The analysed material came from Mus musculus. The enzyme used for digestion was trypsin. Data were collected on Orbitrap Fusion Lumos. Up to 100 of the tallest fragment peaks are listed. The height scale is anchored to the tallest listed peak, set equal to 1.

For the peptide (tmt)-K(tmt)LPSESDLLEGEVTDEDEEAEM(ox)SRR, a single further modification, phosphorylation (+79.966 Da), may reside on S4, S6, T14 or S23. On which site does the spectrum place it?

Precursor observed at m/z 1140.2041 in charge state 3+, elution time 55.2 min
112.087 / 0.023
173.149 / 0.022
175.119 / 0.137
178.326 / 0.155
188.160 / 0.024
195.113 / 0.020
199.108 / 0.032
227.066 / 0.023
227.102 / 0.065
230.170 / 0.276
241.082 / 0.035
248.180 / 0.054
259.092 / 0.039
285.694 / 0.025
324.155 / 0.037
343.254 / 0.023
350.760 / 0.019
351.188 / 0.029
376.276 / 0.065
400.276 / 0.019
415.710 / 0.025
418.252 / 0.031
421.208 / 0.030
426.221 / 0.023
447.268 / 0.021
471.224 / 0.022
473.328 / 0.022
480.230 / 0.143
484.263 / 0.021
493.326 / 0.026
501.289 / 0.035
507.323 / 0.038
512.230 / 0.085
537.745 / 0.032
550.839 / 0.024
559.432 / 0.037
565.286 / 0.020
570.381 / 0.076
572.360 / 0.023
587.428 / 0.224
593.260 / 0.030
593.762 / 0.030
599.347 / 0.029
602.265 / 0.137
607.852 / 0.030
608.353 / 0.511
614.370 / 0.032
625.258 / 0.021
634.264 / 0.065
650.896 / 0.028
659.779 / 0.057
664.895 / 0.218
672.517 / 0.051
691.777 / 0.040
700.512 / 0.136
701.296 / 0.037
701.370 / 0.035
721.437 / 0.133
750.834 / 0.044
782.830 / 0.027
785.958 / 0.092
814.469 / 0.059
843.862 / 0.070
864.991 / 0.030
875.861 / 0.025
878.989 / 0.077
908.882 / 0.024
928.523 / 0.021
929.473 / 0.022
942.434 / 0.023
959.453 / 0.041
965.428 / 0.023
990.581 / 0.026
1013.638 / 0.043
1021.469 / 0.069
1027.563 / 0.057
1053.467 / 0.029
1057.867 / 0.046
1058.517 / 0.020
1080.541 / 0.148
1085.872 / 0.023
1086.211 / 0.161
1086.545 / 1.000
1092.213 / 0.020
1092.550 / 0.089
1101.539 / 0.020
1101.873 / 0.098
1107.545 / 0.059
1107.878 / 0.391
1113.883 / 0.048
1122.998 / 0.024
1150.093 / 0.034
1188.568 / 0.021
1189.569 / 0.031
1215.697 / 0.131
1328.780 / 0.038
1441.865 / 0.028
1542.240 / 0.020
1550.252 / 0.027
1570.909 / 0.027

The site of modification is T14; the peptide is (tmt)-K(tmt)LPSESDLLEGEVT(ph)DEDEEAEM(ox)SRR. Ion evidence (b7(2+) at 608.353, b8(2+) at 664.895 and b9(2+) at 721.437) fits T14, not S6. Judged by y8(2+) at 512.230, y10(2+) at 634.264 and y11(2+) at 691.777, the fit is to T14 and not to S23. Agreement with b7(2+) at 608.353, b8(2+) at 664.895 and b9(2+) at 721.437 is found for T14 but not for S4.

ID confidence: 0.99
Ion assignments:
608.353	b7(2+)
230.170	whole tag
587.428	b1
664.895	b8(2+)
480.230	y8-CH4SO(2+)
175.119	y1
602.265	y10-CH4SO(2+)
700.512	b2
721.437	b9(2+)
1215.697	b7
785.958	b10(2+)
512.230	y8(2+)
878.989	b12(2+)
634.264	y10(2+)
1107.545	prec-H3PO4(3+)
814.469	b11(2+)
659.779	y11-CH4SO(2+)
1027.563	b15-H3PO4(2+)
672.517	a2
1013.638	b5
959.453	y8-CH4SO
691.777	y11(2+)
507.323	b5(2+)
1328.780	b8
559.432	a1
701.370	y6-CH4SO
501.289	y4-CH4SO
1189.569	b17-H2O(2+)
418.252	y3
599.347	b7-H2O(2+)
1053.467	y18-H3PO4(2+)
1441.865	b9
782.830	y13-H3PO4(2+)
1570.909	b10
875.861	y15-H3PO4(2+)
550.839	b6(2+)
112.087	imm R-NH3
928.523	b13(2+)
625.258	y10-H2O(2+)
565.286	y4
350.760	b2(2+)